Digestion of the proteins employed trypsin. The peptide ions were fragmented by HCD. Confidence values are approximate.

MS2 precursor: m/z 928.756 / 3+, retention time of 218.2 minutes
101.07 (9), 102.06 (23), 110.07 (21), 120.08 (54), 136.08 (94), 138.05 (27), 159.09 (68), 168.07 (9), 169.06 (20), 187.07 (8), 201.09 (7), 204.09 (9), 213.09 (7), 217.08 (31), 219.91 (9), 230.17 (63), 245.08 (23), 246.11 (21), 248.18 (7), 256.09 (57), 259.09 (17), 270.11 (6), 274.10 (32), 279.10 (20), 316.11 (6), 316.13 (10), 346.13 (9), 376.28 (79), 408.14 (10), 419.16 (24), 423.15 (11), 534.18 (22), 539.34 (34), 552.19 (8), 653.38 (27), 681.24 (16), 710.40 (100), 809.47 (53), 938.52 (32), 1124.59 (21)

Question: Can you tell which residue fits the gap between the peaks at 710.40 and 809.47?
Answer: Gap 99.07: valine (V), residue mass 99.07.

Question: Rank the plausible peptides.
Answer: [+42.0106]-SGSYDEASEEITDSFWEVGNYK[+229.1629]
Conf.: confident, 99%
Lower-ranked matches: none

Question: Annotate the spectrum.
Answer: 102.06 [a1]; 120.08 [imm F]; 136.08 [imm Y]; 159.09 [imm W]; 169.06 [b2-H2O]; 187.07 [b2]; 201.09 [internal EA]; 217.08 [internal SE]; 230.17 [intact tag]; 245.08 [internal DE]; 246.11 [a3]; 256.09 [b3-H2O]; 259.09 [internal EE]; 274.10 [b3]; 279.10 [internal YD]; 316.11 [internal DEA]; 316.13 [internal WE]; 346.13 [internal SEE]; 376.28 [y1]; 408.14 [internal YDE]; 419.16 [b4-H2O]; 423.15 [internal GSYD]; 534.18 [b5-H2O]; 539.34 [y2]; 552.19 [b5]; 653.38 [y3]; 681.24 [b6]; 710.40 [y4]; 809.47 [y5]; 938.52 [y6]; 1124.59 [y7]

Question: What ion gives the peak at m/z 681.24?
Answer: Identity of m/z 681.24: b6 - the first 6 residues (SGSYDE), charge 1+.